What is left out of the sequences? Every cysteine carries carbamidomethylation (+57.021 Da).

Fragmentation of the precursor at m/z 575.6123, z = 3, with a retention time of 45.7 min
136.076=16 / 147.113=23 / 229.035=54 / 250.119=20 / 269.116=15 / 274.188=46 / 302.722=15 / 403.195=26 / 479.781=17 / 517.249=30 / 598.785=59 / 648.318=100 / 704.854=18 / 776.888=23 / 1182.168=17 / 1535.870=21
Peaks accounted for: 403.195 = y7^2, 517.249 = y9^2, 598.785 = y10^2, 648.318 = y11^2, 704.854 = y12^2, 776.888 = y14^2, 136.076 = imm Y
Sequences that fit:
  GDGSIVYLDGDRTNSR (0.90)
Calculated monoisotopic mass: 1723.8125 Da
Explained intensity: 55%
Bonds covered: 6 of 15
From protein: Deubiquitinating protein VCPIP1 (VCPIP1, Q96JH7)
Position in protein: 551-566
Observed mass: 1723.815 Da
Residues the ladder does not order: G1-D2, G3-S4, L8-D9, G10-R16

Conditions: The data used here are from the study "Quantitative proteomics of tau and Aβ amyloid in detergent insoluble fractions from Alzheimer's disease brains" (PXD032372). The biological source of the sample is Homo sapiens. Experimental condition: material: frontal cortex; clinical group: Alzheimer's disease. Protein digestion was performed with trypsin. Note that the data were acquired on Orbitrap Eclipse with HCD fragmentation.